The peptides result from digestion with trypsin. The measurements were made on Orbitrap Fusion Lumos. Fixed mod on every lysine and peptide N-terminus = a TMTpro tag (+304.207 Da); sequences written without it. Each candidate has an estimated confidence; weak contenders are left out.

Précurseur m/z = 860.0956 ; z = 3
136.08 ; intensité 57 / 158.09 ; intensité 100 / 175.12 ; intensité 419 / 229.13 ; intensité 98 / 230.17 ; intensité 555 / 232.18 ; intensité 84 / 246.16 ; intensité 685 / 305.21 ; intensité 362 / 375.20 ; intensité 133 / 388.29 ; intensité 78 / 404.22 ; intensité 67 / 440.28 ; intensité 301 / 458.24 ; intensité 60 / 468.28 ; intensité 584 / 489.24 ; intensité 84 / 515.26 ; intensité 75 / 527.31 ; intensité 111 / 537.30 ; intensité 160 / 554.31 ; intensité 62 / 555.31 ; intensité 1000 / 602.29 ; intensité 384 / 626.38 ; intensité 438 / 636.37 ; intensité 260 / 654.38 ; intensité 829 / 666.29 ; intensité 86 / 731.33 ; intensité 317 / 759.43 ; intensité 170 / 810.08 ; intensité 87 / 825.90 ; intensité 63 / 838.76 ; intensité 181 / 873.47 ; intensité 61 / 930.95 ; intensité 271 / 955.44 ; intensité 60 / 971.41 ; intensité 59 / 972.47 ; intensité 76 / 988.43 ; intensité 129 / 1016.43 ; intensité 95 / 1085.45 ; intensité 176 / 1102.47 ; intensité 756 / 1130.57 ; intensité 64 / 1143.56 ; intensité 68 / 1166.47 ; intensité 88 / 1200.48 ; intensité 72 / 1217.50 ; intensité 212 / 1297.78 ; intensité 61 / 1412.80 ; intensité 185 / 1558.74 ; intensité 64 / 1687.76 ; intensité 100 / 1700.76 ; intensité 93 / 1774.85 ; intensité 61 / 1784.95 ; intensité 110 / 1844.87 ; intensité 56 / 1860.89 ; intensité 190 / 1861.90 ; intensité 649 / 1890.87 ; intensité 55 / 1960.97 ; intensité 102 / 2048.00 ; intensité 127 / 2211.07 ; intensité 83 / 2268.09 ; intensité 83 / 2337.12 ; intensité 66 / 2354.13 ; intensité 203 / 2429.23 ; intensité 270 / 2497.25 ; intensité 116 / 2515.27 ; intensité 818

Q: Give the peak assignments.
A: 175.12 is y1 +R; 246.16 is y2 +A; 375.20 is y3 +E; 666.29 is y6 +SGM[+15.9949]; 1166.47 is y10; 468.28 is b1 +Y; 555.31 is b2 +S; 654.38 is b3 +V; 1297.78 is b6 +PNK; 1412.80 is b7 +D; 158.09 is y1-17; 229.13 is y2-17; 458.24 is y4-64; 515.26 is y5-64; 602.29 is y6-64; 731.33 is y7-64; 988.43 is y9-64; 1102.47 is y10-64; 1217.50 is y11-64; 1860.89 is y14-64; 537.30 is b2-18; 636.37 is b3-18; 440.28 is a1; 527.31 is a2; 626.38 is a3; 838.76 is precursor-64^3; 759.43 is int PNKD; 873.47 is int PNKDN; 136.08 is imm Y; 305.21 is whole tag

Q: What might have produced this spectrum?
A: YSVPNKDNQEESGM[+15.9949]EAR
Conf.: 99%

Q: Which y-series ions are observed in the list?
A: y1, y2, y3, y6 and y10.

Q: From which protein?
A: CAAX prenyl protease 1 homolog (Zmpste24, Q80W54), residues 287 to 303.